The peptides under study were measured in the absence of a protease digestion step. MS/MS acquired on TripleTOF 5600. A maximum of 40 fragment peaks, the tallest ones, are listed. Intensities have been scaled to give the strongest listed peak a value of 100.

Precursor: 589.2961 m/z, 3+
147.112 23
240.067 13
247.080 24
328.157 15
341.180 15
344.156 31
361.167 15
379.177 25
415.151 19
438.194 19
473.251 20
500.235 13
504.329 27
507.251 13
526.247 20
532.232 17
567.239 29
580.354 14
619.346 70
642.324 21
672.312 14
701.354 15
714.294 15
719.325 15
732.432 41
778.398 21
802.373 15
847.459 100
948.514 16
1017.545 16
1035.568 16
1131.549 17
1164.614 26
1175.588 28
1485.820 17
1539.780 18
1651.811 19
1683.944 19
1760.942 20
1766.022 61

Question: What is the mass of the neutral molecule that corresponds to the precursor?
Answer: 1764.866 Da, where the mass equals 3 times (m/z − 1.00728).

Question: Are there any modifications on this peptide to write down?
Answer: Negative.

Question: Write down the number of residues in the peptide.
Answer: It contains 15 residues.

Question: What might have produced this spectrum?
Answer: NPDKFESTDLDMLIK
Posterior probability: 0.99

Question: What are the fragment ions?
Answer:
y7: 847.459
y5: 619.346
y6: 732.432
y4: 504.329
y1: 147.112
b4-NH3: 438.194
y14: 1651.811
y9-H2O: 1017.545
y8: 948.514
PDK internal: 341.180